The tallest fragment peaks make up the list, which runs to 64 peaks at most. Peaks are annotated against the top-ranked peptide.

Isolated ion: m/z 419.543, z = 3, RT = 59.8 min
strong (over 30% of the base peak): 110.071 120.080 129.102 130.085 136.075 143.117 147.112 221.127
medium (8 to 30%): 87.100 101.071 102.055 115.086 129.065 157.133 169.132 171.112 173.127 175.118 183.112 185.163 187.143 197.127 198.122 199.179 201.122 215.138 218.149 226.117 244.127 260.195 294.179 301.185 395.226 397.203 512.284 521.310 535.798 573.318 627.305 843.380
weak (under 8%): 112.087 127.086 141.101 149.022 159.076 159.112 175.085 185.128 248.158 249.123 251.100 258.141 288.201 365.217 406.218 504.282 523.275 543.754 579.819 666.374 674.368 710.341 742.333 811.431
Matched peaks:
147.112,y1
218.149,y2
365.217,y3
183.112,y3²⁺
512.284,y4
627.305,y5
742.333,y6
843.380,y7
543.754,y9²⁺
171.112,b2
258.141,b5²⁺
129.102,y1-H2O
130.085,y1-NH3
201.122,y2-NH3
397.203,b4-NH3
143.117,a2
120.080,immonium F
Peptide call: GLDKTDDFFAK
Confidence: high
Calculated mass: 1255.6085 Da
Share of listed intensity explained: 44%
Bonds covered: 8 of 10
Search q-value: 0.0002
Neutral mass: 1255.607 Da

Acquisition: The proteins underwent trypsin digestion. The fragmentation method was HCD, and the measurements were made on Q Exactive Plus.